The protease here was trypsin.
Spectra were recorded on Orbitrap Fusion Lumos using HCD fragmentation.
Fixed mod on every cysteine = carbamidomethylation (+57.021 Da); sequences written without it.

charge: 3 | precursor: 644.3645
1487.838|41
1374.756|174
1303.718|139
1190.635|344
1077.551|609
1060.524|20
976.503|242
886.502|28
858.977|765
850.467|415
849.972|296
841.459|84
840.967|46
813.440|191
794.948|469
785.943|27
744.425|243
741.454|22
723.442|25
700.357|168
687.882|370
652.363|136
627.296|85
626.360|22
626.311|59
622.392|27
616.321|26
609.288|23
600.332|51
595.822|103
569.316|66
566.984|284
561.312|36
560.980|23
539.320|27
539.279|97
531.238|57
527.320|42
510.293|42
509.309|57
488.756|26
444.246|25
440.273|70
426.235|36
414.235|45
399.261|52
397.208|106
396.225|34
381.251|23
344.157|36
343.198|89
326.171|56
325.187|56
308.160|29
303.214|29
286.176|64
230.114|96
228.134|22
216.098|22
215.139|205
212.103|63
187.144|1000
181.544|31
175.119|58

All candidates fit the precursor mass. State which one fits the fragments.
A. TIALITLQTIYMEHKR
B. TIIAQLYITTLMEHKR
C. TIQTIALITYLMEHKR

C

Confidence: 0.99
Interpreted peaks: 175.119: y(1) | 187.144: a(2) | 212.103: internal-QT-18 | 215.139: b(2) | 230.114: internal-QT | 286.176: internal-TIA | 303.214: y(2) | 325.187: b(3)-18 | 326.171: b(3)-17 | 343.198: b(3) | 399.261: internal-TIAL | 414.235: internal-QTIA | 426.235: b(4)-18 | 440.273: y(3) | 444.246: b(4) | 488.756: y(7)^2+ | 539.279: y(8)^2+ | 539.320: b(5)-18 | 569.316: y(4) | 595.822: y(9)^2+ | 652.363: y(10)^2+ | 687.882: y(11)^2+ | 700.357: y(5) | 723.442: b(7)-18 | 741.454: b(7) | 744.425: y(12)^2+ | 785.943: y(13)-18^2+ | 794.948: y(13)^2+ | 813.440: y(6) | 849.972: y(14)-18^2+ | 850.467: y(14)-17^2+ | 858.977: y(14)^2+ | 976.503: y(7) | 1060.524: y(8)-17 | 1077.551: y(8) | 1190.635: y(9) | 1303.718: y(10) | 1374.756: y(11) | 1487.838: y(12)